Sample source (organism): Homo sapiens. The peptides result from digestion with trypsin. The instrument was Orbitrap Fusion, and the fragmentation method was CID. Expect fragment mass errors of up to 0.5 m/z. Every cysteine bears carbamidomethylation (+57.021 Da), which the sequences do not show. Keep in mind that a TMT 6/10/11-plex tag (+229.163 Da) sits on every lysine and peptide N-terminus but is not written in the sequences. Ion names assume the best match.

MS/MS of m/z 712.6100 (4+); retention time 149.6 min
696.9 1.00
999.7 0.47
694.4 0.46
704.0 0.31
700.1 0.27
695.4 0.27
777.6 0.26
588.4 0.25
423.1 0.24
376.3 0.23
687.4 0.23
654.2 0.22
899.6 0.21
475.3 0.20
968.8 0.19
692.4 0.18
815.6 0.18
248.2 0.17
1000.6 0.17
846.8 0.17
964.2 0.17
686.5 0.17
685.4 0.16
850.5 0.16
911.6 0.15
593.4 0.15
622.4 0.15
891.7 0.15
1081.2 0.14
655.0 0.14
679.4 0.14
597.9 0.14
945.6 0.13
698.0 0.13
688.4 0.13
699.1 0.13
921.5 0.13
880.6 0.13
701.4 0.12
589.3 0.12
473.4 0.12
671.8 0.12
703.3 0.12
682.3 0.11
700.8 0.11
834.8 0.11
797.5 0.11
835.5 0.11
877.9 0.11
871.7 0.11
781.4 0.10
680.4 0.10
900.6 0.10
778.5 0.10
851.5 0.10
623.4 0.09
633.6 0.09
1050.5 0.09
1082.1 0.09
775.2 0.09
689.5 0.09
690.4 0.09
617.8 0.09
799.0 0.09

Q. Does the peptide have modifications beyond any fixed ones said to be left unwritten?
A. Yes. Modification list: oxidation on M12.

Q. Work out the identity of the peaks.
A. {"y3 +YHR": 475.3, "y4 +L": 588.4, "y5 +V": 687.4, "y6 +Y": 850.5, "y7 +A": 921.5, "y8 +E": 1050.5, "b9^2": 597.9, "b11^2 +LV": 704.0, "b12^2 +M(ox)": 777.6, "b14^2 +DE": 899.6, "b15^2 +E": 964.2, "b16^2 +A": 999.7, "b17^2 +Y": 1081.2, "y4 13C": 589.3, "y5 13C": 688.4, "y6 13C": 851.5}

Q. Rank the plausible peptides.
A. GPPLREGEELVM(ox)DEEAYVLYHR
ID confidence: 99%

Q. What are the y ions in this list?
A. y3, y4, y5, y6, y7 and y8.